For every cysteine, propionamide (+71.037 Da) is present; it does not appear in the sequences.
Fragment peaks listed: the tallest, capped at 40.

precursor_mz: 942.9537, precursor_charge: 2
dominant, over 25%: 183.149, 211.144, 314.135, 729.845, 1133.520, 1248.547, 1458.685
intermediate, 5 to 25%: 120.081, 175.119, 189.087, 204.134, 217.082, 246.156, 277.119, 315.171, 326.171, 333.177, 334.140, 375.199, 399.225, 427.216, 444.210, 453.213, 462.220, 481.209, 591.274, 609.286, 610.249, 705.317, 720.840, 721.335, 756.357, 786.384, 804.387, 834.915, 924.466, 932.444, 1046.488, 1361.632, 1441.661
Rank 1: SEPLPLDSNQVNSEEAR (99%)
Precursor mass error: +3.6 ppm
Intensity explained: 81%
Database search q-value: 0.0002
Peak labels: y1 at 175.119, int. PL-CO at 183.149, a2 at 189.087, int. PL at 211.144, b2 at 217.082, y2 at 246.156, b3 at 314.135, int. PLD at 326.171, y3 at 375.199, a4 at 399.225, b4 at 427.216, y5 at 591.274, y6 at 705.317, y13-H2O++ at 720.840, y13-NH3++ at 721.335, y13++ at 729.845, y14++ at 786.384, y7 at 804.387, y15++ at 834.915, y8 at 932.444, y9 at 1046.488, y10 at 1133.520, y11 at 1248.547, y12 at 1361.632, y13-NH3 at 1441.661, y13 at 1458.685

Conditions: Digestion: trypsin. Which instrument? Q Exactive.